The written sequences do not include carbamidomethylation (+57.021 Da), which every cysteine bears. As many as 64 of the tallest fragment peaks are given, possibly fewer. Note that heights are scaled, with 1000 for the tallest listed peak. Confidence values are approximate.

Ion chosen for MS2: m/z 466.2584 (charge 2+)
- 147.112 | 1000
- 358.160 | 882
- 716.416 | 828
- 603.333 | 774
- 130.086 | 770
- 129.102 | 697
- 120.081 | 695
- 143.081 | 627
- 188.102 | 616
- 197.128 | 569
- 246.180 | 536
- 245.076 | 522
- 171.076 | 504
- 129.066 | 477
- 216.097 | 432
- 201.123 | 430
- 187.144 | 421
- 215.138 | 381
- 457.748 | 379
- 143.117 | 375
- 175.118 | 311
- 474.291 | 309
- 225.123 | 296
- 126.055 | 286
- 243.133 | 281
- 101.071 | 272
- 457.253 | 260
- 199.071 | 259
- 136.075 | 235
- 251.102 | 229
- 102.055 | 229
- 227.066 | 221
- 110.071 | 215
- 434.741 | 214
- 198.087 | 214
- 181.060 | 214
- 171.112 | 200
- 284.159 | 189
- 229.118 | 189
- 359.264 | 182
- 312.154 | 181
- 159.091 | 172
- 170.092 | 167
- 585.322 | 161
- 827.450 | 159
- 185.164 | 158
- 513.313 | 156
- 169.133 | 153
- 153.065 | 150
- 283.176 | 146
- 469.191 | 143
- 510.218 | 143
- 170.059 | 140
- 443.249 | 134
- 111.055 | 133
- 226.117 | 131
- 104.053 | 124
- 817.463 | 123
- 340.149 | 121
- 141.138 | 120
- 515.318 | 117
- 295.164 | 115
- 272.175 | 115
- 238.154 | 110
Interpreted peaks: [(147.112, "y1"), (246.180, "y2"), (359.264, "y3"), (474.291, "y4"), (603.333, "y5"), (716.416, "y6"), (817.463, "y7"), (216.097, "b2"), (129.102, "y1-H2O"), (130.086, "y1-NH3"), (585.322, "y5-H2O"), (198.087, "b2-H2O"), (199.071, "b2-NH3"), (312.154, "b3-NH3"), (188.102, "a2"), (457.253, "prec-H2O²⁺"), (457.748, "prec-NH3²⁺"), (340.149, "internal-LED-H2O"), (358.160, "internal-LED"), (102.055, "imm E")]
Proposed peptides: {"NTLEDIVK": "confident, 99%"}
Modified residues: none | Molecular formula: C40H70N10O15 | Error: +0.0 ppm | Share of listed intensity explained: 45% | Bond coverage: 7 of 7 | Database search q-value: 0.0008 | Protein: Importin subunit alpha (bma-ima-3, A0A0K0JBS4) | Residues the ladder does not order: none

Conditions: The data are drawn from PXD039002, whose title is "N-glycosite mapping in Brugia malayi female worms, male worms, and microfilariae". The origin of the sample is Brugia malayi. Recorded for this sample: material: microfilariae; time: microfilariae; treatment: PNGase F deglycosylation in 18O water; extract: total tryptic peptides (no enrichment). Protease for the digest: trypsin. The spectra come from Q Exactive, and fragmentation was by HCD.